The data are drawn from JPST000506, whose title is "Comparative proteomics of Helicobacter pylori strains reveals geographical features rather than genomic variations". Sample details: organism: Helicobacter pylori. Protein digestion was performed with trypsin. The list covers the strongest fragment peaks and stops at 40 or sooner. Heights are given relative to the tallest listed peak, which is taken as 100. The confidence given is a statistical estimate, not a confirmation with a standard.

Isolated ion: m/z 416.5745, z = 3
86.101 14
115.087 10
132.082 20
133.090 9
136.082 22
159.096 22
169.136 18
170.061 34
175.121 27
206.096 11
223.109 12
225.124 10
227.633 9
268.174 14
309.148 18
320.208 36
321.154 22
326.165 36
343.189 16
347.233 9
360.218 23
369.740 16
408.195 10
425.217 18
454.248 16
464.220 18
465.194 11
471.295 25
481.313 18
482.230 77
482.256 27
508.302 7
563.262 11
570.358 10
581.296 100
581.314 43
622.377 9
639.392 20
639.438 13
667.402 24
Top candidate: WRKPVVGSYR
Confidence: very strong
Modifications: none; Calculated mass: 1246.6935 Da; Mass error: +6.6 ppm; Share of listed intensity explained: 43%; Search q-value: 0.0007; Observed mass: 1246.702 Da
Peak assignments: y1 = 175.12, y3 = 425.22, y4 = 482.23, y5 = 581.30, b2 = 343.19, b5 = 667.40, y2-NH3 = 321.15, y3-NH3 = 408.20, y4-H2O = 464.22, b2-NH3 = 326.17, b3-NH3 = 454.25, b3-NH3^2+ = 227.63